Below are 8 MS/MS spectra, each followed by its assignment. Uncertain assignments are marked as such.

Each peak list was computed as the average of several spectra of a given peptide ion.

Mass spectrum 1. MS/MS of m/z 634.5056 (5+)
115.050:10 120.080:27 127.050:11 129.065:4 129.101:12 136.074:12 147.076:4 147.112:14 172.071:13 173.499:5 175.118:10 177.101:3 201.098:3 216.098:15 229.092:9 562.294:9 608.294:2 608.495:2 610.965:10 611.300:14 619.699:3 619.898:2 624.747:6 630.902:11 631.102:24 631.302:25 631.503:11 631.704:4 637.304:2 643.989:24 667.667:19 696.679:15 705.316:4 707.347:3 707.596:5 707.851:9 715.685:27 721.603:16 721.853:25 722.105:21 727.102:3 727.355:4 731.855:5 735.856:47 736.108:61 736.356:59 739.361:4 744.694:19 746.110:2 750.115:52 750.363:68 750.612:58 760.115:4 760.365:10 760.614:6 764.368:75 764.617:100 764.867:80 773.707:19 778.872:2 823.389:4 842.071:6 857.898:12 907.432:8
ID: GGGGGGFRGFSSGSAVVSGGSRRSTSSFSC[+57.0215]LSR
Confidence: 90%
Modifications: carbamidomethylation on C30 | Monoisotopic mass: 3167.4915 Da | Bonds covered: 11 of 32 | Order taken from the database: G5-F10, V17-S32
Labelled peaks: immonium F at 120.080 | y21(3+) at 715.685 | precursor-NH3(5+) iso1 at 631.302 | precursor-NH3(5+) at 631.102 | y18(3+) at 643.989 | y22(3+) at 744.694 | y19(3+) at 667.667 | y23(3+) at 773.707 | internal-GSA at 216.098 | y20(3+) at 696.679 | y17(3+) iso1 at 611.300 | b3 at 172.071 | y16-NH3(2+) at 857.898 | precursor-H2O(5+) at 630.902 | precursor-NH3(5+) iso2 at 631.503 | b2 at 115.050 | y1 at 175.118 | y17(3+) at 610.965 | b4 at 229.092 | y17-NH3(2+) at 907.432 | precursor-NH3(5+) iso3 at 631.704 | a4 at 201.098

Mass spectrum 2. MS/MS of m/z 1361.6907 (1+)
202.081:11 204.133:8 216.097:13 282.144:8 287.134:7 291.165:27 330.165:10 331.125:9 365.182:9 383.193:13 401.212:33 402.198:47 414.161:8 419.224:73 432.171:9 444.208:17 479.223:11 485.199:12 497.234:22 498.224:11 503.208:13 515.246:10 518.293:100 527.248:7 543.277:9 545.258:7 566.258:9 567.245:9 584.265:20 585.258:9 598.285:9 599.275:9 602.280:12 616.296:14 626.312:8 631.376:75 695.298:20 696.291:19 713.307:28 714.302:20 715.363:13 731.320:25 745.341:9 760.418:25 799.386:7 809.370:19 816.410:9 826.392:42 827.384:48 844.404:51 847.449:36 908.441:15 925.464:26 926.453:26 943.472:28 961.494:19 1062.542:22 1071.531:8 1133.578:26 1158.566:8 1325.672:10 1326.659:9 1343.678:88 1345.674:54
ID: EVATNSELVQSGK
Confidence: 99%
Modifications: none | Monoisotopic mass: 1360.6834 Da | Bonds covered: 10 of 12 | Order taken from the database: E1-V2, G12-K13
Labelled peaks: y5 at 518.293 | precursor-H2O at 1343.678 | y6 at 631.376 | y4 at 419.224 | b8 at 844.404 | b8-NH3 at 827.384 | b8-H2O at 826.392 | y8 at 847.449 | y4-H2O at 401.212 | b9 at 943.472 | b7-H2O at 713.307 | y3 at 291.165 | b9-NH3 at 926.453 | b9-H2O at 925.464 | y11 at 1133.578 | b7 at 731.320 | y7 at 760.418 | y10 at 1062.542 | b6-H2O at 584.265 | b7-H2O iso1 at 714.302 | y9 at 961.494 | internal-NSEL at 444.208 | internal-TN at 216.097 | b6 at 602.280 | internal-NS at 202.081 | internal-SEL at 330.165 | b5 at 515.246 | internal-NSE at 331.125 | internal-TNSE at 432.171 | a8 at 816.410 | b11 at 1158.566 | b10 at 1071.531 | y2 at 204.133 | internal-ATN at 287.134

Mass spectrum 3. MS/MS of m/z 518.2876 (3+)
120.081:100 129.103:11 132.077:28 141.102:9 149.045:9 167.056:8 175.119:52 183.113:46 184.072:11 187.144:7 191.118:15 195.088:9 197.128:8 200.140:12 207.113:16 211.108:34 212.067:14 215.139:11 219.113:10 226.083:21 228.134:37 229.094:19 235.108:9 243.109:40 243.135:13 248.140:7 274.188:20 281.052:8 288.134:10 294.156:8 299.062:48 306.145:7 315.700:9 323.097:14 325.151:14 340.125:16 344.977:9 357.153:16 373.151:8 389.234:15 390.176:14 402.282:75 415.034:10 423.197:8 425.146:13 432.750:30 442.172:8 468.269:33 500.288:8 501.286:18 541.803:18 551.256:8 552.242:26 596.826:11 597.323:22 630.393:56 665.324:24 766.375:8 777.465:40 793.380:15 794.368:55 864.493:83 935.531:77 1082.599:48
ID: LNDKFASFIDKVR
Confidence: 99%
Modifications: none | Monoisotopic mass: 1551.8409 Da | Bonds covered: 9 of 12 | Order taken from the database: L1-N2, D3-K4, I9-D10
Labelled peaks: immonium F at 120.081 | y7 at 864.493 | y8 at 935.531 | y3 at 402.282 | y5 at 630.393 | y1 at 175.119 | y9 at 1082.599 | y6 at 777.465 | b2 at 228.134 | b2-NH3 at 211.108 | y8(2+) at 468.269 | y7(2+) at 432.750 | y2 at 274.188 | y9(2+) at 541.803 | internal-SF-CO at 207.113 | internal-FA-CO at 191.118 | y6(2+) at 389.234 | b3-H2O at 325.151 | a2 at 200.140 | internal-FAS-H2O at 288.134 | internal-FA at 219.113 | y5(2+) at 315.700 | internal-SF at 235.108 | y4-NH3 at 500.288 | internal-FAS at 306.145

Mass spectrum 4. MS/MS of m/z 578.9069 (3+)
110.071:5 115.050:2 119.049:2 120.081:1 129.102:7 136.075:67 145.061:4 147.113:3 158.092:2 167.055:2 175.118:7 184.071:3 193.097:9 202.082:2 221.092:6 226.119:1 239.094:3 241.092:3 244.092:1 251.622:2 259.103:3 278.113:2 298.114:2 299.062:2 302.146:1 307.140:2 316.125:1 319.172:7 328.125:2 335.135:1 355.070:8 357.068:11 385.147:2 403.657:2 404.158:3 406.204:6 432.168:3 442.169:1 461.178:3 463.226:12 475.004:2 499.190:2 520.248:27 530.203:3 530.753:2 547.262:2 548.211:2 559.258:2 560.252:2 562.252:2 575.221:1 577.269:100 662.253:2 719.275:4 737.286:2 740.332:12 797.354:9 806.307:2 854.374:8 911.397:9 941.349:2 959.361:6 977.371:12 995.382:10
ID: YGGGSGSGGGSGGGYGGGSGSR
Confidence: 99%
Modifications: none | Monoisotopic mass: 1733.6990 Da | Bonds covered: 14 of 21 | Order taken from the database: Y1-G2, S5-G10, G20-S21
Labelled peaks: y7 at 577.269 | immonium Y at 136.075 | y6 at 520.248 | y5 at 463.226 | b14-H2O at 977.371 | y8 at 740.332 | b14 at 995.382 | a2 at 193.097 | y9 at 797.354 | y11 at 911.397 | y10 at 854.374 | y3 at 319.172 | y1 at 175.118 | y4 at 406.204 | b2 at 221.092 | b10-H2O at 719.275 | internal-GS at 145.061 | internal-GGGS at 259.103 | b6-H2O at 461.178 | b5-H2O at 404.158 | internal-GGS-H2O at 184.071 | internal-GGS at 202.082 | internal-GG at 115.050 | y1-NH3 at 158.092 | b7-H2O at 548.211 | y7-H2O at 559.258 | b11-H2O at 806.307 | b3 at 278.113 | a4 at 307.140 | y6-H2O(2+) at 251.622 | b10 at 737.286 | b9-H2O at 662.253 | b4 at 335.135 | y3-NH3 at 302.146

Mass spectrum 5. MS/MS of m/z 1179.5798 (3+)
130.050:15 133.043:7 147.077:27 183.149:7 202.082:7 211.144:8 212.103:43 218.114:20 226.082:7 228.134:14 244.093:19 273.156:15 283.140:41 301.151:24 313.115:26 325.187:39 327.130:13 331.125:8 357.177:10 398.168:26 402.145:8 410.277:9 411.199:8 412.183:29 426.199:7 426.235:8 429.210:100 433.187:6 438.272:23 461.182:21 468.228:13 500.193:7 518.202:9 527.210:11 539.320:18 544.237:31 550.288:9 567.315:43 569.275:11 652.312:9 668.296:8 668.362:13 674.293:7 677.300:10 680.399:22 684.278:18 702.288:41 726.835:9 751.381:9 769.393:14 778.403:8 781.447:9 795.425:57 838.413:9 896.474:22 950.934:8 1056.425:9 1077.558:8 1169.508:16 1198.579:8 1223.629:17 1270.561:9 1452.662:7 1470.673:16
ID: SGGVC[+57.0215]GPSPPC[+57.0215]ITTVSVNESLLTPLNLEIDPNAQ
Confidence: 90%
Modifications: carbamidomethylation on C5 and carbamidomethylation on C11 | Monoisotopic mass: 3535.7175 Da | Bonds covered: 14 of 33 | Order taken from the database: S1-G3, P7-S8, P9-C11, T14-V15, S16-T23, P24-I29, P31-N32
Labelled peaks: y4 at 429.210 | internal-PLNLE at 567.315 | internal-PN at 212.103 | b4-H2O at 283.140 | b8 at 702.288 | internal-PLN at 325.187 | y5 at 544.237 | y4-NH3 at 412.183 | y1 at 147.077 | internal-DPNA at 398.168 | internal-NES-H2O at 313.115 | b4 at 301.151 | internal-PLNL at 438.272 | internal-PLNLEI at 680.399 | b5 at 461.182 | y2 at 218.114 | internal-NE at 244.093 | b8-H2O at 684.278 | y11 at 1223.629 | b12 at 1169.508 | b15 at 1470.673 | y1-NH3 at 130.050 | a4 at 273.156 | internal-LN at 228.134 | internal-PPC[+57.0215]I at 468.228 | internal-DPN at 327.130 | internal-PPC[+57.0215]IT at 569.275 | y5-NH3 at 527.210 | internal-NLE at 357.177 | b13 at 1270.561 | b6 at 518.202 | b11 at 1056.425 | internal-PSPPC[+57.0215]I at 652.312 | y4-H2O at 411.199 | internal-NES at 331.125 | internal-C[+57.0215]GPS at 402.145 | internal-PL at 211.144 | internal-TPLN at 426.235 | internal-NE-H2O at 226.082 | internal-PL-CO at 183.149 | b6-H2O at 500.193 | b3 at 202.082 | a8 at 674.293 | immonium C(cam) at 133.043 | b15-H2O at 1452.662 | a5 at 433.187

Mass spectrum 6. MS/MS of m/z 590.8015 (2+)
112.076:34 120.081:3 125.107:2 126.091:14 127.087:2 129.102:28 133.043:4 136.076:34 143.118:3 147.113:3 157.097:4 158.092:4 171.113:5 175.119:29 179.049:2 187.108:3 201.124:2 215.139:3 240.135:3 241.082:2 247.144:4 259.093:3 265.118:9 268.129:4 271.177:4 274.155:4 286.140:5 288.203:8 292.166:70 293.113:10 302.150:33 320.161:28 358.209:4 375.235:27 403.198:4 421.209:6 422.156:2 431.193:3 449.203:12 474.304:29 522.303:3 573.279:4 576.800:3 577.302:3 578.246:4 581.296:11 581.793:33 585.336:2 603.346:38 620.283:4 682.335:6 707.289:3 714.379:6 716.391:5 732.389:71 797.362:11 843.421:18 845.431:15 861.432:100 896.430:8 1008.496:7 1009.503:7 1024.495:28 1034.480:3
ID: RYEEEVLSR
Confidence: 90%
Alternative assignments: RYEEEVSLR 5%
The peaks leave doubt about the order of one residue pair.
Modifications: none | Monoisotopic mass: 1179.5884 Da | Bonds covered: 7 of 8 | Order taken from the database: L7-S8
Labelled peaks (best match): y7 at 861.432 | y6 at 732.389 | y5 at 603.346 | immonium Y at 136.076 | precursor-H2O(2+) at 581.793 | y1 at 175.119 | y4 at 474.304 | y8 at 1024.495 | y3 at 375.235 | y7-H2O at 843.421 | internal-YE at 293.113 | internal-YE-CO at 265.118 | y6-H2O at 714.379 | y1-NH3 at 158.092 | y3-NH3 at 358.209 | internal-EE at 259.093 | y5-H2O at 585.336 | internal-YEE at 422.156 | internal-EE-H2O at 241.082 | internal-LS at 201.124

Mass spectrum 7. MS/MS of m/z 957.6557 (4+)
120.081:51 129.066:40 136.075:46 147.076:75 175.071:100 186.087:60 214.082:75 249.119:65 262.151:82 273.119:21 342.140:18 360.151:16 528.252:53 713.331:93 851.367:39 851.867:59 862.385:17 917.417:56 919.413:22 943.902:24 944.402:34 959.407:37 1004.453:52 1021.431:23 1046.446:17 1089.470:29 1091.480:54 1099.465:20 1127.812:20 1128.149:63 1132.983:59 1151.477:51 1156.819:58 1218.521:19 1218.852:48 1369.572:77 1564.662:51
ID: SSGQSSSFGQHGSGSGQSSGFGQHGSGSGQSSGFGQHESR
Confidence: 90%
Modifications: none | Monoisotopic mass: 3826.5937 Da | Bonds covered: 15 of 39 | Order taken from the database: G3-Q4, S6-H11, G12-Q17, S19-F21, G22-Q23, G25-Q30, G33-F34, G35-Q36, H37-E38, S39-R40
Labelled peaks: b2 at 175.071 | y6 at 713.331 | y2 at 262.151 | y29(2+) at 1369.572 | b3-H2O at 214.082 | a2 at 147.076 | y35(3+) iso1 at 1128.149 | internal-GQ at 186.087 | y17(2+) iso1 at 851.867 | y23(2+) at 1132.983 | y36(3+) at 1156.819 | y8 at 917.417 | y10 at 1091.480 | y4 at 528.252 | y9 at 1004.453 | y16 at 1564.662 | immonium F at 120.081 | y17(2+) at 851.367 | y19(2+) iso1 at 944.402 | y22(2+) at 1089.470 | y19(2+) at 943.902 | internal-SGQ at 273.119 | y35(3+) at 1127.812 | b4-H2O at 342.140 | b4 at 360.151

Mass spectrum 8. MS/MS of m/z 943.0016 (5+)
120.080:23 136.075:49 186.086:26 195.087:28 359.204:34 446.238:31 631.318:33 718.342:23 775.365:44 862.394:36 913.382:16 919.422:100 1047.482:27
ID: GSTSGQSSSC[+57.0215]GQHGATSGQSSSHGQHGSGSSQSSRYGQQGSGSGQSPSR
Confidence: 60%
Alternative assignments: something unlisted 40%
Labelled peaks: y10 at 919.422 | immonium Y at 136.075 | y8 at 775.365 | y9 at 862.394 | y3 at 359.204 | y6 at 631.318 | y4 at 446.238 | internal-HG at 195.087 | y11 at 1047.482 | internal-GQ at 186.086 | y7 at 718.342

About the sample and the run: organism=Homo sapiens. How were the ions fragmented? By HCD.